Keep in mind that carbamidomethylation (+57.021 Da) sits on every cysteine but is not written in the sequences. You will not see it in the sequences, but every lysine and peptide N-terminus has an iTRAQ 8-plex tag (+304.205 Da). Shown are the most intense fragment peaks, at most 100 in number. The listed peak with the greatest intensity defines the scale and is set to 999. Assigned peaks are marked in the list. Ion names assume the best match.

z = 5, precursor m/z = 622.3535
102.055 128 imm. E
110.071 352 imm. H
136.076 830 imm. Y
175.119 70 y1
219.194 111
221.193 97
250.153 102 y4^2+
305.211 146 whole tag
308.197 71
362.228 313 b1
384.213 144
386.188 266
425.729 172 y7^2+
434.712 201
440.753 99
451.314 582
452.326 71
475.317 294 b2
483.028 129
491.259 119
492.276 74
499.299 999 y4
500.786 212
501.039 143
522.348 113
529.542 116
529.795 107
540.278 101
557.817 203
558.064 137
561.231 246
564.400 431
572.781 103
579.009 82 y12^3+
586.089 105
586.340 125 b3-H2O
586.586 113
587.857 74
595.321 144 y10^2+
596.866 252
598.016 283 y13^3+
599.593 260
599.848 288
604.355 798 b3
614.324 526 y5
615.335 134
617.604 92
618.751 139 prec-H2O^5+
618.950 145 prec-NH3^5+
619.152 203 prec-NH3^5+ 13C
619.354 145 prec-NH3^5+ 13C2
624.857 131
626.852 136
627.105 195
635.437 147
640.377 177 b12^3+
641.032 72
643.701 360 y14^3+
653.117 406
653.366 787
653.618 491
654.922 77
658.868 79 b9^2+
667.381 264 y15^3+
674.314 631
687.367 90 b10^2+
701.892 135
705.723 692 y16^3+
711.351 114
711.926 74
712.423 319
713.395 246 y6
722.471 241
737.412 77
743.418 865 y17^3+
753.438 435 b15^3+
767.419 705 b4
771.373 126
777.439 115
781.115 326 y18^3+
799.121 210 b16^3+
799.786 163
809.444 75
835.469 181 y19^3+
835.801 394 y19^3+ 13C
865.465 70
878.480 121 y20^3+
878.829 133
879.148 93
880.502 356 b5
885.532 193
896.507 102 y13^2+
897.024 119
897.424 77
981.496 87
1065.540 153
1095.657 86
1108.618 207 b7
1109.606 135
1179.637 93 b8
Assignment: GIEYLLDAHGIKPIEHVDPLNR
Match confidence: 99%
Runners-up: none
Mods: only the fixed ones; Chemical formula: C127[13C]14H227N37[15N]2O39; Theoretical neutral mass: 3106.7389 Da; Error: -2.5 ppm; Matched intensity: 52%; Bond coverage: 16 of 21; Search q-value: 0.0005; Protein's organism: Phaeodactylum tricornutum; Order not fixed by the main ion series: I11-K12, P13-E15, P19-N21

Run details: Organism of origin: Phaeodactylum tricornutum. Recorded for this sample: material: cells. Digestion enzyme: trypsin. Instrument: LTQ Orbitrap Velos.